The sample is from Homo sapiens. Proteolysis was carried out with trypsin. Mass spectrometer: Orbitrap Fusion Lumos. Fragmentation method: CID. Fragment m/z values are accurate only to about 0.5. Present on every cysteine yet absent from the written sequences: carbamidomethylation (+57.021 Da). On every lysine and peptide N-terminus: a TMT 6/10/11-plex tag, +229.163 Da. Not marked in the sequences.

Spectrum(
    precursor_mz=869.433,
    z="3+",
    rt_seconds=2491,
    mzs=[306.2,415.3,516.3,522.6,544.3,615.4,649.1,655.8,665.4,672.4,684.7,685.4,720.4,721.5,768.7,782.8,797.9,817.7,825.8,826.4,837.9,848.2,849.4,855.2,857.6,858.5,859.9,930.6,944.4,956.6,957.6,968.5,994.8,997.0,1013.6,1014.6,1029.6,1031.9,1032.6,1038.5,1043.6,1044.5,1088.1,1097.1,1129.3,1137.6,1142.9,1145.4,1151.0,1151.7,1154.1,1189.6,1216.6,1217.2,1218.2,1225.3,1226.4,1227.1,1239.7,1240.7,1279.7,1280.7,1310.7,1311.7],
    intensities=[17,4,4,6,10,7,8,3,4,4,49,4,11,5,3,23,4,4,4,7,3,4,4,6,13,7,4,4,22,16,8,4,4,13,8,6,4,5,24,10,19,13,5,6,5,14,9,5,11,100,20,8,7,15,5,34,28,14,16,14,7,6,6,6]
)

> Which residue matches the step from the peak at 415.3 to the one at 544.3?
Peak-to-peak difference 129.0; matches glutamate (E), residue mass 129.0.

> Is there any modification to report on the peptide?
No, nothing to report.

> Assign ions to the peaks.
y2 +MR at 306.2; y6 at 720.4; y9 +PPE at 1043.6; y11(2+) +PR at 649.1; y12(2+) +A at 684.7; b2 +AN at 415.3; b3 +E at 544.3; b4 +A at 615.4; b5 +G at 672.4; b7 +GQ at 857.6; b8 +V at 956.6; b9 +G at 1013.6; b11 +PE at 1239.7; b12 +A at 1310.7; b14(2+) +PR at 782.8; b17(2+) +PPE at 944.4; b18(2+) +T at 994.8; b19(2+) +S at 1038.5; b21(2+) +PE at 1151.0; b22(2+) +M at 1216.6; y11-NH3 at 1279.7; y17-H2O(2+) at 930.6; a3 at 516.3; y6 iso1 at 721.5; b7 iso1 at 858.5; b8 iso1 at 957.6; b9 iso1 at 1014.6; y9 iso1 at 1044.5; b11 iso1 at 1240.7; y11-NH3 iso1 at 1280.7; b12 iso1 at 1311.7

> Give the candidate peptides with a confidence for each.
ANEAGGQVGPEAPRPPETSPEMR [99%]

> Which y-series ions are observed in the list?
y2, y6, y9, y11 and y12.

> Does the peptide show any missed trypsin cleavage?
None present.

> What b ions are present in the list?
b2, b3, b4, b5, b7, b8, b9, b11, b12, b14, b17, b18, b19, b21 and b22.

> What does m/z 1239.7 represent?
You are looking at b11 at m/z 1239.7, which corresponds to the first 11 residues (ANEAGGQVGPE), charge 1+.